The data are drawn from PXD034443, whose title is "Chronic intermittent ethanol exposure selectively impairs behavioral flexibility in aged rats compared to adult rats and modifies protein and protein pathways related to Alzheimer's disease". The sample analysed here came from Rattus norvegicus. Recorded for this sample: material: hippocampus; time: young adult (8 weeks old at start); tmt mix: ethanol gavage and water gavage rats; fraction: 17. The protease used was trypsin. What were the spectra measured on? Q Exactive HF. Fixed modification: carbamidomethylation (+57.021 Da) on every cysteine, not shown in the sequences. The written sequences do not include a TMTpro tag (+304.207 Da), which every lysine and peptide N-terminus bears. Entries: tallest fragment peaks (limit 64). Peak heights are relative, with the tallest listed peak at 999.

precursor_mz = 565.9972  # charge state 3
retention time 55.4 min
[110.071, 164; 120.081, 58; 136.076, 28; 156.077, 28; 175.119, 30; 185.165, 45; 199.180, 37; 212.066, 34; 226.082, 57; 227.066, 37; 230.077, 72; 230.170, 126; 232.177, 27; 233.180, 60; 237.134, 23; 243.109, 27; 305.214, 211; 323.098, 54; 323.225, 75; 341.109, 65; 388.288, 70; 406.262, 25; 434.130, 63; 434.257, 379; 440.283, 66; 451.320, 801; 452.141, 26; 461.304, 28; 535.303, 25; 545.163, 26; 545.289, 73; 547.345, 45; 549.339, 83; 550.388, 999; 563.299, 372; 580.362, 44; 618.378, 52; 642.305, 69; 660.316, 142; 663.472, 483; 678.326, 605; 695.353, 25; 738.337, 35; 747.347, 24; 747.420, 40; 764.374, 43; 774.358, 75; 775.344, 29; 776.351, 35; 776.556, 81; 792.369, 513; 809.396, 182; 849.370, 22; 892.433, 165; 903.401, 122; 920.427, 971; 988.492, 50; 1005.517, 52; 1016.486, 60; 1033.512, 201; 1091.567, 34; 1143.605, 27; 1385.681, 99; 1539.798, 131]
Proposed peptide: EEDNQLIVK
ID confidence: very strong
Monoisotopic mass: 1694.9700 Da
Mass error: -0.1 ppm
Cleavages seen: 8 of 8
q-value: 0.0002
Protein match: CD82 antigen (Cd82, O70352)
Position in protein: 181-189
Organism: Rattus norvegicus
Neutral mass: 1694.970 Da
Order not fixed by the main ion series: none
What each peak is: 230.08 [int(DN)], 243.11 [int(NQ)], 305.21 [tag ion], 406.26 [a1], 434.26 [b1], 451.32 [y1], 535.30 [a2], 545.29 [b2-H2O], 550.39 [y2], 563.30 [b2], 660.32 [b3-H2O], 663.47 [y3], 678.33 [b3], 764.37 [a4], 774.36 [b4-H2O], 775.34 [b4-NH3], 776.56 [y4], 792.37 [b4], 892.43 [a5], 903.40 [b5-NH3], 920.43 [b5], 1005.52 [a6], 1016.49 [b6-NH3], 1033.51 [b6]